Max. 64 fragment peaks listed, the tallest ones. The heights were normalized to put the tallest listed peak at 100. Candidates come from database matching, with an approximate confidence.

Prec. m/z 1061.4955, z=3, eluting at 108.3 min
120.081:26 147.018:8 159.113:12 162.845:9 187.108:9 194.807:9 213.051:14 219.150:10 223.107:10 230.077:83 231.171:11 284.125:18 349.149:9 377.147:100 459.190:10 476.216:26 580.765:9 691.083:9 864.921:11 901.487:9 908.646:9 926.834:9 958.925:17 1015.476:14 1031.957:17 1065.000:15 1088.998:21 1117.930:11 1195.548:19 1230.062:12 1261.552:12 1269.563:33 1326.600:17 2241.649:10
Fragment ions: {"231.171": "y2", "230.077": "b2", "377.147": "b3", "476.216": "b4", "1269.563": "b24 2+", "213.051": "b2-NH3", "459.190": "b4-NH3", "349.149": "a3", "159.113": "int SV-CO", "187.108": "int SV", "120.081": "imm. F"}
Putative IDs:
- DNFVFGQSGAGNNWAKGHYTEGAELVDSVL: toss-up, 60%
- none of these: toss-up, 40%

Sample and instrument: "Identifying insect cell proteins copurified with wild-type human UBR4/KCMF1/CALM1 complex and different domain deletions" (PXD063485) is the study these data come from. Organism(s): Trichoplusia ni. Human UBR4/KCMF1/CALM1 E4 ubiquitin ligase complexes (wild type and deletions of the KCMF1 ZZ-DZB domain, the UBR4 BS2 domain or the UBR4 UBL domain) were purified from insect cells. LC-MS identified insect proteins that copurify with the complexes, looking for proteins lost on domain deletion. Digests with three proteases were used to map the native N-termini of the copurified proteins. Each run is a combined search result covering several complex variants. Sample details: strain: High Five cells; material: purified recombinant human UBR4/KCMF1/CALM1 complex with copurified insect proteins; extract: HisTrap affinity and size-exclusion purification. Digest: Asp-N. Instrument used: Orbitrap Exploris 480. Fragmentation used: HCD.